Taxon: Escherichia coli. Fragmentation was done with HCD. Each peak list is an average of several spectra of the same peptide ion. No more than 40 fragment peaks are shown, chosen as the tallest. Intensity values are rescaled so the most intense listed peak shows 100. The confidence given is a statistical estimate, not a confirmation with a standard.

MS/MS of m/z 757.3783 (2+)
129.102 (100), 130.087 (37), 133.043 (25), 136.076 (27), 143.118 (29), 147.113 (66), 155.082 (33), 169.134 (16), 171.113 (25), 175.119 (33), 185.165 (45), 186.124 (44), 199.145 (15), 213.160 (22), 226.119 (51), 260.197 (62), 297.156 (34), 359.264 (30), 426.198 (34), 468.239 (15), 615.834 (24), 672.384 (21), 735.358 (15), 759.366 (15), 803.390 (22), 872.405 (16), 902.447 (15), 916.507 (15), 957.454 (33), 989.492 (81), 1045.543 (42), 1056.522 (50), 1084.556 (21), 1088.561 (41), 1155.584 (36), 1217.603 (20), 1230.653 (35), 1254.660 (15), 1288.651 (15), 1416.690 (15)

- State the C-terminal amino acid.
  Arginine, written R.

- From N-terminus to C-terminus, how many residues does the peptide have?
  It contains 14 residues.

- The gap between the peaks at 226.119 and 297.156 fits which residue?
  Between the peaks lies a gap of 71.037, matching alanine (A), for which the residue mass is 71.037.

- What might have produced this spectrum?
  PGAAEVSVEEELQR, 0.99

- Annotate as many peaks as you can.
  175.119 = y1, 803.390 = y6, 989.492 = y8, 1088.561 = y9, 1217.603 = y10, 1288.651 = y11, 1416.690 = y13, 155.082 = b2, 226.119 = b3, 297.156 = b4, 426.198 = b5

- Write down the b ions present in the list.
  b2, b3, b4 and b5.

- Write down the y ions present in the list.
  y1, y6, y8, y9, y10, y11 and y13.

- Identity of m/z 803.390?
  That's y6 at m/z 803.390, in other words the last 6 residues (EEELQR), charge 1+.